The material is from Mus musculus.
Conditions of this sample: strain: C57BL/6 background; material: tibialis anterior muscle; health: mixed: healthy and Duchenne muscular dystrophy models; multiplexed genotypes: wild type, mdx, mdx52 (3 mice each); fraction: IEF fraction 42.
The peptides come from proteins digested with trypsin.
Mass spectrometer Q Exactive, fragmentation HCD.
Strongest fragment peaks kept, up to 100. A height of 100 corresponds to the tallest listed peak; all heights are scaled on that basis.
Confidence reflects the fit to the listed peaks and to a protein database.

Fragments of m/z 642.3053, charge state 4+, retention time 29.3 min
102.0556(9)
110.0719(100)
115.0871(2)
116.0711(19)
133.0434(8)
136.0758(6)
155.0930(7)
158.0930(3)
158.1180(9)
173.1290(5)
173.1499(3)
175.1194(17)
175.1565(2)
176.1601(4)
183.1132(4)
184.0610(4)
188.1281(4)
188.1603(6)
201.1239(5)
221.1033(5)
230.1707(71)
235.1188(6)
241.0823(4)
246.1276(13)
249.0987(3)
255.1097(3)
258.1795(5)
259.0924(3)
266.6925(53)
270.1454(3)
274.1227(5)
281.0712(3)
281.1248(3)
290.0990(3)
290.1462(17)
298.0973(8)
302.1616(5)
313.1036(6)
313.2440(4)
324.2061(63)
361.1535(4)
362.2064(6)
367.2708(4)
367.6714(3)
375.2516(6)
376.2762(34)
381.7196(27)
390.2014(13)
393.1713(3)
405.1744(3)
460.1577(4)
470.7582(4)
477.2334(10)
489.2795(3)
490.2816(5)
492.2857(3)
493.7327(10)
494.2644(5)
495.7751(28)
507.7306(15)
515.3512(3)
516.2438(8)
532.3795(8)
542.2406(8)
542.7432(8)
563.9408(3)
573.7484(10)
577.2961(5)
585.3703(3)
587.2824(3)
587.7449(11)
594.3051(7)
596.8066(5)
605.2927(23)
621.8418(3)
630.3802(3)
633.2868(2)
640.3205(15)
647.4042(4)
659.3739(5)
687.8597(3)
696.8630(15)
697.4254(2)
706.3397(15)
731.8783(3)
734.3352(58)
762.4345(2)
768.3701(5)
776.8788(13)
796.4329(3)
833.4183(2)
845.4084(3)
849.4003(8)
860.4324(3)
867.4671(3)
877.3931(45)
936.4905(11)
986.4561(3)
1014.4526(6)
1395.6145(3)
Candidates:
- [TMT6plex]-C[Carbamidomethyl]SQEE[Methyl]HC[Carbamidomethyl]LSSDLDDDRK[TMT6plex] (90%)
PTMs: a TMT 6/10/11-plex tag on the N-terminus, carbamidomethylation on C1, methylation on E5, carbamidomethylation on C7 and a TMT 6/10/11-plex tag on K17; Calculated monoisotopic mass: 2565.1841 Da; Precursor mass error: +3.1 ppm; Matched intensity: 73%; Bond coverage: 14 of 16; Taxon: Mus musculus; Neutral mass: 2565.192 Da; Order not fixed by the main ion series: S10-D11, L12-D13
Peak assignments: 110.07: Imm-H; 230.17: whole tag; 324.21: y3++; 734.34: b4; 266.69: y2++; 877.39: b5; 376.28: y1; 495.78: y6++; 381.72: y4++; 605.29: b3; 640.32: y9++; 696.86: y10++; 706.34: a4; 507.73: b6++; 776.88: y11++; 390.20: b1; 246.13: int. C[Carbamidomethyl]L-CO; 587.74: b7++; 477.23: b2; 102.06: Imm-E; 849.40: a5; 133.04: Imm-C(cam); 532.38: y2; 298.10: int. HC[Carbamidomethyl]; 362.21: a1; 1014.45: b6; 577.30: a3; 173.13: int. LS-CO; 258.18: y2-NH3++; 596.81: y8++; 768.37: y11-NH3++; 274.12: int. C[Carbamidomethyl]L; 201.12: int. LS; 647.40: y3; 183.11: int. LS-H2O; 361.15: int. C[Carbamidomethyl]LS; 860.43: y5-NH3; 630.38: y3-NH3; 281.12: int. E[Methyl]H; 563.94: y12+++; 845.41: y12++; 290.10: int. SSD; 687.86: y10-H2O++; 587.28: b3-H2O; 515.35: y2-NH3; 986.46: a6; 762.43: y4